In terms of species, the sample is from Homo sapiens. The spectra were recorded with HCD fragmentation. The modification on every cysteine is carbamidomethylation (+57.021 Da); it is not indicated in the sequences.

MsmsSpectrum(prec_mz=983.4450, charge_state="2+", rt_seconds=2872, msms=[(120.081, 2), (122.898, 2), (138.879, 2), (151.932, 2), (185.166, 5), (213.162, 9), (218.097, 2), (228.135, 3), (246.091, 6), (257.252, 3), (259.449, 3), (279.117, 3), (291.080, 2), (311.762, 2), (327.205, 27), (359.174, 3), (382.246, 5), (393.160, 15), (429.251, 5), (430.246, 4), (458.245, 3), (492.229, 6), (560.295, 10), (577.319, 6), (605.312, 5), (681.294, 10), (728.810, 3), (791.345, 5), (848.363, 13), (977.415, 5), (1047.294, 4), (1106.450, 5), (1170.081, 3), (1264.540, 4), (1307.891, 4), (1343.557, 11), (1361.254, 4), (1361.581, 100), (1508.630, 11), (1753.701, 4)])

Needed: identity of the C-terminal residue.
It is lysine (K).

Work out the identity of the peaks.
immonium F (120.081), a2 (185.166), b2 (213.162), internal NM-CO (218.097), internal LN (228.135), internal NM (246.091), internal MF (279.117), b3 (327.205), internal LNM (359.174), internal NMF (393.160), a4 (430.246), b4 (458.245), a5 (577.319), b5 (605.312), y13++ (681.294), y7 (791.345), y8 (848.363), y9 (977.415), y10 (1106.450), y12 (1264.540), y13-H2O (1343.557), y13 (1361.581), y14 (1508.630), y16 (1753.701)

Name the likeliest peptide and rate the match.
VLNMFPGTEEGPEDDSTK (99%)

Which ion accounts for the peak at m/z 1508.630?
The peak at m/z 1508.630 belongs to y14, i.e. the last 14 residues (FPGTEEGPEDDSTK), charge 1+.